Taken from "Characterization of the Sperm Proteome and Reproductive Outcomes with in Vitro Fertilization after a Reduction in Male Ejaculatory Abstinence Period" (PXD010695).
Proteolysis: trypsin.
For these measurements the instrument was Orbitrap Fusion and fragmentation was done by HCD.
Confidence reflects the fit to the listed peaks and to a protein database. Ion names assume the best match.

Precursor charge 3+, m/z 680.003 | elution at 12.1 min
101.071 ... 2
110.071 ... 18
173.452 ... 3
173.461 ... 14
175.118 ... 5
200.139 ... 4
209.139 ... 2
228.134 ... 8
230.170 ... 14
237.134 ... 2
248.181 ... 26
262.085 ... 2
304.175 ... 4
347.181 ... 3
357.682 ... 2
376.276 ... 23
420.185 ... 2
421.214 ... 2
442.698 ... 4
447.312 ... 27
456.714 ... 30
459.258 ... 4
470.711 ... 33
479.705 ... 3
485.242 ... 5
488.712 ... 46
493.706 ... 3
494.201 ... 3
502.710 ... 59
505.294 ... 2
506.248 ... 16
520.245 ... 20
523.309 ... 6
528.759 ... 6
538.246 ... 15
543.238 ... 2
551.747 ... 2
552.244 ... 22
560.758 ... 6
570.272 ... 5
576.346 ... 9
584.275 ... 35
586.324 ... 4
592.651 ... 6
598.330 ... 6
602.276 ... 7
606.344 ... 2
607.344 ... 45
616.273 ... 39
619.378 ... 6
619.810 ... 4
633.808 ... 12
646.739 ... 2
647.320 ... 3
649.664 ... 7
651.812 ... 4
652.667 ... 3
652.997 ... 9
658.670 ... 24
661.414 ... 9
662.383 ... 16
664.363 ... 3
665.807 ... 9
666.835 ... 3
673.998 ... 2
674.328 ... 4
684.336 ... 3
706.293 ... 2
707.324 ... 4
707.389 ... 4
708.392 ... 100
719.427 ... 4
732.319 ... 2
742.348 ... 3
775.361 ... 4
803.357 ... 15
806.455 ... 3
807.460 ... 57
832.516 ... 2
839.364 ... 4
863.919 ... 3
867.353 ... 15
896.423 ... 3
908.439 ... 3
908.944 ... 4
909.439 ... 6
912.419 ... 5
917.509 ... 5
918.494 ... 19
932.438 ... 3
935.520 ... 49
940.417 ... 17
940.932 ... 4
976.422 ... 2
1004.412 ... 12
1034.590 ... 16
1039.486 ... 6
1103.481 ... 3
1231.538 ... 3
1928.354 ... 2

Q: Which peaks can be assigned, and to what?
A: 376.276 y1, 447.312 y2, 607.344 y3, 304.175 y3^2+, 708.392 y4, 807.460 y5, 935.520 y6, 1034.590 y7, 586.324 y8^2+, 867.353 b6, 1004.412 b7, 502.710 b7^2+, 1103.481 b8, 552.244 b8^2+, 1231.538 b9, 616.273 b9^2+, 665.807 b10^2+, 917.509 y6-H2O, 918.494 y6-NH3, 459.258 y6-H2O^2+, 732.319 b5-CH4SO, 803.357 b6-CH4SO, 940.417 b7-CH4SO, 493.706 b7-H2O^2+, 1039.486 b8-CH4SO, 543.238 b8-H2O^2+, 707.324 b11-H2O^2+, 839.364 a6, 976.422 a7, 658.670 prec-CH4SO^3+, 673.998 prec-H2O^3+, 674.328 prec-NH3^3+, 200.139 int(VQ-CO), 209.139 int(HV-CO), 228.134 int(VQ), 237.134 int(HV), 262.085 int(TC(+57.02)), 101.071 imm Q, 110.071 imm H, 230.170 whole tag

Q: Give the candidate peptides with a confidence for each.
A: (+229.16)-M(+15.99)DC(+57.02)SGAHVQVTC(+57.02)AK(+229.16) (firm)

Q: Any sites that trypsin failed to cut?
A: Zero.

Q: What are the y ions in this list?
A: y1, y2, y3, y4, y5, y6, y7 and y8.

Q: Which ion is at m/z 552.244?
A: The peak at m/z 552.244 is b8^2+: the first 8 residues (MDCSGAHV), charge 2+.

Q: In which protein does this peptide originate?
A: Leucine-rich repeat-containing protein 37A (LRRC37A, A6NMS7), residues 1503 to 1516 (not unique: other genes encoding it, 2).